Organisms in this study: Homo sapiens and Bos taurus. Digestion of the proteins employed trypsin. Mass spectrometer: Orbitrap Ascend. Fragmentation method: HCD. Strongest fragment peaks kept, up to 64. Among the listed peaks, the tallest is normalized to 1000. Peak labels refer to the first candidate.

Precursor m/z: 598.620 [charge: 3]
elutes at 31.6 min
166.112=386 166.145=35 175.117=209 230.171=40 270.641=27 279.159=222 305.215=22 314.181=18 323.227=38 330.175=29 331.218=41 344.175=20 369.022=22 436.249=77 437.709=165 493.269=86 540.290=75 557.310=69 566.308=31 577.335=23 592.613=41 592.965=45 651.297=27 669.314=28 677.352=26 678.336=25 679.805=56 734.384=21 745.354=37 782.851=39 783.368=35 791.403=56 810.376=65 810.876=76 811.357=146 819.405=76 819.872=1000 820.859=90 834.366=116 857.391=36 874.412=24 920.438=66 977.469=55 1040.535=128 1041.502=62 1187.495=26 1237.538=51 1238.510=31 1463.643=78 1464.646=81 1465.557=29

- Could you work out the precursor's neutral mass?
  The calculation (m/z − 1.00728) × 3 returns 1792.838 Da.

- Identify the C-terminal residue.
  Arginine, written R.

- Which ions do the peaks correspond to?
  - 166.11: y2²⁺
- 175.12: y1
- 270.64: y4-NH3²⁺
- 279.16: y4²⁺
- 331.22: y2
- 436.25: b1
- 437.71: y7²⁺
- 493.27: b2
- 540.29: y4-NH3
- 557.31: y4
- 592.61: precursor-H2O³⁺
- 651.30: y12²⁺
- 669.31: y5-NH3
- 677.35: b4
- 679.81: y13²⁺
- 734.38: b5
- 791.40: b6
- 810.38: b13²⁺
- 810.88: b13²⁺ 13C
- 857.39: y7-NH3
- 874.41: y7
- 920.44: b7
- 977.47: b8
- 1187.50: y11-NH3
- 1237.54: b10
- 1463.64: b12
- 1464.65: b12 13C

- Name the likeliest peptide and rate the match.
  [TMTpro]-MGPSGGEGMEPERR - 99%